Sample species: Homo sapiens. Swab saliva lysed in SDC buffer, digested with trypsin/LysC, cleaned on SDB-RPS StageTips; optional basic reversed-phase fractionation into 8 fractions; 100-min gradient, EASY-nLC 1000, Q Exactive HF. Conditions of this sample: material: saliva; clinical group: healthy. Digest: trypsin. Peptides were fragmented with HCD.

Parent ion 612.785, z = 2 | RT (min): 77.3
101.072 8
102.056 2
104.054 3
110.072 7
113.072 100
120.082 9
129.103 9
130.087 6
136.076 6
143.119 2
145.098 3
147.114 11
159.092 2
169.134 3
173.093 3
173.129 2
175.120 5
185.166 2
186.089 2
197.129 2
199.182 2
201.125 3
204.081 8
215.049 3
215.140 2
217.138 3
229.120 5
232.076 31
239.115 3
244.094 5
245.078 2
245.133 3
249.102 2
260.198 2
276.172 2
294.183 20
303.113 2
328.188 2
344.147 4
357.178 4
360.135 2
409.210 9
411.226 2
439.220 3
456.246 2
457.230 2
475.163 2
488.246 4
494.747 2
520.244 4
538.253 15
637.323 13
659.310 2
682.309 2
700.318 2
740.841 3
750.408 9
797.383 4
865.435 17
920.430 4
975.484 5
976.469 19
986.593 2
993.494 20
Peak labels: 147.114 y1 | 294.183 y2 | 409.210 y3 | 538.253 y4 | 637.323 y5 | 750.408 y6 | 865.435 y7 | 993.494 y8 | 232.076 b2 | 360.135 b3 | 475.163 b4 | 129.103 y1-H2O | 130.087 y1-NH3 | 276.172 y2-H2O | 520.244 y4-H2O | 975.484 y8-H2O | 976.469 y8-NH3 | 488.246 y8-H2O++ | 204.081 a2 | 201.125 internal DL-CO | 229.120 internal DL | 244.094 internal QD | 245.078 internal ED | 328.188 internal DLV | 344.147 internal VED | 357.178 internal QDL | 456.246 internal QDLV | 457.230 internal DLVE | 101.072 Imm-Q | 102.056 Imm-E | 104.054 Imm-M | 120.082 Imm-F
Possible identities:
#1 [Carbamyl]-GMQDLVEDFK (99%)
PTMs: carbamylation on the N-terminus; Molecular formula: C52H81N13O19S; Calculated mass: 1223.5492 Da; Cleavages seen: 8 of 9; Protein: Keratin, type II cytoskeletal 6A (KRT6A, P02538); Location: 241-250; Organism: Homo sapiens; Order not fixed by the main ion series: G1-M2